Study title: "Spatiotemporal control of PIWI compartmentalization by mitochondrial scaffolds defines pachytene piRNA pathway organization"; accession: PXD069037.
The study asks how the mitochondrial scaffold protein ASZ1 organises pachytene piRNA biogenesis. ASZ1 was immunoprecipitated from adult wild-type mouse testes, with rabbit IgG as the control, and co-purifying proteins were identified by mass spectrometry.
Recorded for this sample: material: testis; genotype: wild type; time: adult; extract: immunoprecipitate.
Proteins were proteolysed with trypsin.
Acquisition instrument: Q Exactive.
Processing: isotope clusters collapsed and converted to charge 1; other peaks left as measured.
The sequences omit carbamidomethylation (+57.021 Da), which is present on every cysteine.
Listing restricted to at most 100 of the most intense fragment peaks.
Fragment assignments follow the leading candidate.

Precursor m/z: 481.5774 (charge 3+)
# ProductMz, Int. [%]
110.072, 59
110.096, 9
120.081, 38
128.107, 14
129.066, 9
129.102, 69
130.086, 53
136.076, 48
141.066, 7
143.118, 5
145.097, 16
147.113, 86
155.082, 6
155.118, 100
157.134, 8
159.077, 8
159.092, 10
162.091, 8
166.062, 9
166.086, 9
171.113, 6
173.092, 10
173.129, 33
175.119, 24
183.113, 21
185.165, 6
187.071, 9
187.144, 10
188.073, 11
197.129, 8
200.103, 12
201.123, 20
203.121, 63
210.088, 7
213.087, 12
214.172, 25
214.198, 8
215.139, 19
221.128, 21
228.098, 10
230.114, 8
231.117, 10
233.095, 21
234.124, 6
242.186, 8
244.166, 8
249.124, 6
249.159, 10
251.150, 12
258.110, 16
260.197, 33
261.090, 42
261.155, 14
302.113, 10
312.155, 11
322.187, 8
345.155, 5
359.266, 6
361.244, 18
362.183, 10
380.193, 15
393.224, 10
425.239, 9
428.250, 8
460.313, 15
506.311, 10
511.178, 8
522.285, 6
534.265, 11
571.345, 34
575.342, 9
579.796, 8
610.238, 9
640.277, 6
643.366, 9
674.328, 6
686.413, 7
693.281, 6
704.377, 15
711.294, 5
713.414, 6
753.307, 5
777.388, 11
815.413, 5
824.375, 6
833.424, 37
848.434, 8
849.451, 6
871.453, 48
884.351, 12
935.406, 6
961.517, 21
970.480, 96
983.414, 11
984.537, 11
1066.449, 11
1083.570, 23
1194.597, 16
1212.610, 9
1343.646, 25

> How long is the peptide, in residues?
The peptide has 12 residues.

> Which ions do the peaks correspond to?
147.113 → y1 +K
260.197 → y2 +L
361.244 → y3 +T
460.313 → y4 +V
575.342 → y5 +D
704.377 → y6 +E
833.424 → y7 +E
970.480 → y8 +H
1083.570 → y9 +I
1212.610 → y10 +E
1343.646 → y11 +M
231.117 → b2 +VM
983.414 → b8
129.102 → y1-H2O
130.086 → y1-NH3
242.186 → y2-H2O
815.413 → y7-H2O
1194.597 → y10-H2O
203.121 → a2
362.183 → int(EIH-H2O)
380.193 → int(EIH)
511.178 → int(HEED)
110.072 → imm. H

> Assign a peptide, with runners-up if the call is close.
  VMEIHEEDVTLK (prob. 0.99)

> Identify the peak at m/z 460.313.
m/z 460.313, ion y4, the last 4 residues (VTLK), charge 1+.

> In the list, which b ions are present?
b2 and b8.

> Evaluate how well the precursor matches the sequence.
Error -1.3 ppm vs. calculated m/z 481.5780.